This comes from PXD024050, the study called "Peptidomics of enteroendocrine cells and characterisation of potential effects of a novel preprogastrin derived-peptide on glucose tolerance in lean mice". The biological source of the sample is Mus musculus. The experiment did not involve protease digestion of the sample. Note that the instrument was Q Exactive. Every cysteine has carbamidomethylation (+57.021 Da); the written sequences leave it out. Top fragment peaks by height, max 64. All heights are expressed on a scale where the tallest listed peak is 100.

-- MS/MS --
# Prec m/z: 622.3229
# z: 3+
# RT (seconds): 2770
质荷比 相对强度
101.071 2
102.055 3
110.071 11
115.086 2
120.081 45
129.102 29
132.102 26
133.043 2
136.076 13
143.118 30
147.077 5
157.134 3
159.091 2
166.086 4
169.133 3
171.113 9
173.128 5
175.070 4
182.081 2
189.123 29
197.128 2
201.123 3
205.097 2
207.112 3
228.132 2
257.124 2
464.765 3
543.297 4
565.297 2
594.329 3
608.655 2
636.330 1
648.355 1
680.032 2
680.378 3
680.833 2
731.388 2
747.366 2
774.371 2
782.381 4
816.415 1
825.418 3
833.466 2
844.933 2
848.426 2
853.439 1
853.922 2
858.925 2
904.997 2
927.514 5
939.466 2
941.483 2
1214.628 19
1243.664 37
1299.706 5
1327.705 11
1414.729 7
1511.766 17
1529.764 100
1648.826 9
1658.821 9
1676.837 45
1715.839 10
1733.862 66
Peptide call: AVASRKTFSHELSDFGL (confidence 0.99)
Modified residues: none
Chemical formula: C83H129N23O26
Monoisotopic mass: 1863.9479 Da
Precursor error: -0.6 ppm
Matched intensity: 70%
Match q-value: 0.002
Organism: Mus musculus
Order not shown by the fragments: A1-V2, A3-H10, S13-D14
Annotation: 102.055 = E immonium, 110.071 = H immonium, 120.081 = F immonium, 132.102 = y1, 143.118 = a2, 171.113 = b2, 173.128 = int. LS-CO, 189.123 = y2, 201.123 = int. LS, 205.097 = int. FG, 543.297 = b10 2+, 858.925 = b16-NH3 2+, 1214.628 = b11, 1327.705 = b12, 1511.766 = b14-H2O, 1529.764 = b14, 1658.821 = b15-H2O, 1676.837 = b15, 1715.839 = b16-H2O, 1733.862 = b16